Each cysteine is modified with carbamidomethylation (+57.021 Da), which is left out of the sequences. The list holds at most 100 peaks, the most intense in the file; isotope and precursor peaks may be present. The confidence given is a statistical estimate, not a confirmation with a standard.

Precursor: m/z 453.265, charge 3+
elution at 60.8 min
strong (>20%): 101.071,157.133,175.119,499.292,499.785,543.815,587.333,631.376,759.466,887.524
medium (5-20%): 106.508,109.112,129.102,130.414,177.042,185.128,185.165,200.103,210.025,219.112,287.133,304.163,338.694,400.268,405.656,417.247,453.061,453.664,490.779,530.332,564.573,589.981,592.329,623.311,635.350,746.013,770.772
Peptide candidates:
1. ALSAQQKTLLER | near certain, 99%
Molecular formula: C58H104N18O19 | Explained intensity: 73% | Bonds covered: 9 of 11 | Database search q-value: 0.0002 | Precursor neutral mass: 1356.773 Da
Peak labels:
y1 +R: 175.119
y2 +E: 304.163
y3 +L: 417.247
y4 +L: 530.332
y5 +T: 631.376
y6 +K: 759.466
y7 +Q: 887.524
y9^2 +AQ: 543.815
y10^2 +S: 587.333
b2 +AL: 185.128
b11^2: 592.329
y2-17: 287.133
y8-18^2: 499.292
y8-17^2: 499.785
y11-17^2: 635.350
a2: 157.133
int(AQ): 200.103
immonium Q: 101.071

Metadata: Species in the dataset: Leishmania tarentolae and Trypanosoma cruzi cruzi. Cleaved with trypsin. Which instrument? Q Exactive.